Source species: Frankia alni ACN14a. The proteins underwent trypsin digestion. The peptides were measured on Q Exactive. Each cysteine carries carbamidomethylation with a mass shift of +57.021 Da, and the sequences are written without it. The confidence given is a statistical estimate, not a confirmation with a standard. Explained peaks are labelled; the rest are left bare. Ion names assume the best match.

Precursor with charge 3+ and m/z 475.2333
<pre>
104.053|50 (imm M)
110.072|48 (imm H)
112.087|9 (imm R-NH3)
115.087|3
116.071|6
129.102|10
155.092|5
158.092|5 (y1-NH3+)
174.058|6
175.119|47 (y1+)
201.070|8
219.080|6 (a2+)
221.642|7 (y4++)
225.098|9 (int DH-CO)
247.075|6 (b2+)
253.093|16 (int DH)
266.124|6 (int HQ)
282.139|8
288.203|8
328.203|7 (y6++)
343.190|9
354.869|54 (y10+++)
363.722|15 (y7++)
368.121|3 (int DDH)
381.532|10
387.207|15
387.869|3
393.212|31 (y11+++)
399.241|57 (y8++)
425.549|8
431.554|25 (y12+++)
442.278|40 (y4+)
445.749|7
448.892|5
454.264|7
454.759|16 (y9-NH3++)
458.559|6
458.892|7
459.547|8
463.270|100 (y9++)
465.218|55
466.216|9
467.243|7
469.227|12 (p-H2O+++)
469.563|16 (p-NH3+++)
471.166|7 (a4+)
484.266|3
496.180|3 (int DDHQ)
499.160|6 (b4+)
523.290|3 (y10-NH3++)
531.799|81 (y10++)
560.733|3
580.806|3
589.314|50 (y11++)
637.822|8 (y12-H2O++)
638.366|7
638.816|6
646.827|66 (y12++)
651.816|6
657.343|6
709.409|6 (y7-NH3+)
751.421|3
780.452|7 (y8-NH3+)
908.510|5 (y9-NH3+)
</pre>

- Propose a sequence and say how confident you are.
  - MDDHQAAGRPAVR (confidence 99%)